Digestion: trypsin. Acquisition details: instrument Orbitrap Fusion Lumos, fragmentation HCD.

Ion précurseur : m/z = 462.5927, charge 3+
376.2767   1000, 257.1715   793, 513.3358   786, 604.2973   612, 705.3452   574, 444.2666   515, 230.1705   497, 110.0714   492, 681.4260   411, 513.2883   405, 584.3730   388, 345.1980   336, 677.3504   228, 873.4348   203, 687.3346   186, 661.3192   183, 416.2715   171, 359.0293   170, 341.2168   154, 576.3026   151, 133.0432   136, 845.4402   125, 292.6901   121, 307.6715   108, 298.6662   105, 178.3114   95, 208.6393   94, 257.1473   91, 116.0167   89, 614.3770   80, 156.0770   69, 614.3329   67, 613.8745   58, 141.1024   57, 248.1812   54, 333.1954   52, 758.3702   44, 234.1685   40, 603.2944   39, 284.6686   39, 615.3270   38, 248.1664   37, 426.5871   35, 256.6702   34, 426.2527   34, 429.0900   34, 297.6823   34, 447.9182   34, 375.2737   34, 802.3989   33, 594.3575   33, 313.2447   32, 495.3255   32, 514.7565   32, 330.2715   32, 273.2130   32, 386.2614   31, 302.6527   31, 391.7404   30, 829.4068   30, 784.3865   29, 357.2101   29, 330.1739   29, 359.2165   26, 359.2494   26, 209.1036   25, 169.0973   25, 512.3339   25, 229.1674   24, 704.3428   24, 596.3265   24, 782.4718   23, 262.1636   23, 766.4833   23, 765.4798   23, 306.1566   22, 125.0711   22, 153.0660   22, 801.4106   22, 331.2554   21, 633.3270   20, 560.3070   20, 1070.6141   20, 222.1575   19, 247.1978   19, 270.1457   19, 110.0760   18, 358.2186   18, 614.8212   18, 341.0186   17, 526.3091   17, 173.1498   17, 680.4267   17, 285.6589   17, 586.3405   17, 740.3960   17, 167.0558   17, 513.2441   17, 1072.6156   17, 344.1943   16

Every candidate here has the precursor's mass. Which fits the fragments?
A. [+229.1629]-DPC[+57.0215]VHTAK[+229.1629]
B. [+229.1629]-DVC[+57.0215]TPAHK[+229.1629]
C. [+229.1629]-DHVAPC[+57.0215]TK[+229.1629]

Best fit: B

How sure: firm, 99%
Assignments: 376.2767 is y1, 513.3358 is y2, 257.1715 is y2^2, 584.3730 is y3, 292.6901 is y3^2, 681.4260 is y4, 341.2168 is y4^2, 782.4718 is y5, 391.7404 is y5^2, 345.1980 is b1, 444.2666 is b2, 604.2973 is b3, 705.3452 is b4, 802.3989 is b5, 873.4348 is b6, 359.2494 is y1-NH3, 495.3255 is y2-H2O, 426.2527 is b2-H2O, 687.3346 is b4-H2O, 784.3865 is b5-H2O, 416.2715 is a2, 576.3026 is a3, 677.3504 is a4, 845.4402 is a6, 141.1024 is internal-PA-CO, 169.0973 is internal-PA, 209.1036 is internal-AH, 270.1457 is internal-TPA, 306.1566 is internal-PAH, 110.0714 is immonium H, 133.0432 is immonium C(cam), 230.1705 is intact tag